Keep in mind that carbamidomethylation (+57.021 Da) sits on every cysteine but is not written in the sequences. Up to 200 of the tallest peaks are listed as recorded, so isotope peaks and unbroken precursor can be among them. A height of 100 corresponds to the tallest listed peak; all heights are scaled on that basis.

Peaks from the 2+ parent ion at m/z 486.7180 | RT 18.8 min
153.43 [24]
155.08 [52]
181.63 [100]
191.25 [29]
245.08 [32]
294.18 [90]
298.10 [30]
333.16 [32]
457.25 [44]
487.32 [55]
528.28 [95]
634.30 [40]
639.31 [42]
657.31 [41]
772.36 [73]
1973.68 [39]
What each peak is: 245.08 = DE internal, 294.18 = y2, 298.10 = b3-H2O, 457.25 = y3, 528.28 = y4, 639.31 = y5-H2O, 657.31 = y5, 772.36 = y6
Candidate: EADEAYFK [very strong, 99%]
Modified residues: none | Formula: C44H61N9O16 | Calculated monoisotopic mass: 971.4236 Da | Share of listed intensity explained: 55% | Bond coverage: 5 of 7 | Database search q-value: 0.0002 | Source protein: Fructose-bisphosphate aldolase (FBA1, P14540) | Taxon: Saccharomyces cerevisiae | Observed mass: 971.421 Da | Specificity: one end was not made by the enzyme | Order not fixed by the main ion series: E1-A2, F7-K8

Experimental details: Sampled organism(s): Saccharomyces cerevisiae. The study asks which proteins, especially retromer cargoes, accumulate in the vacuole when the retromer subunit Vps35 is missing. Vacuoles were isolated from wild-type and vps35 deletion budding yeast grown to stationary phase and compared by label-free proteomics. Enzyme: trypsin. Instrument: Orbitrap Eclipse, HCD.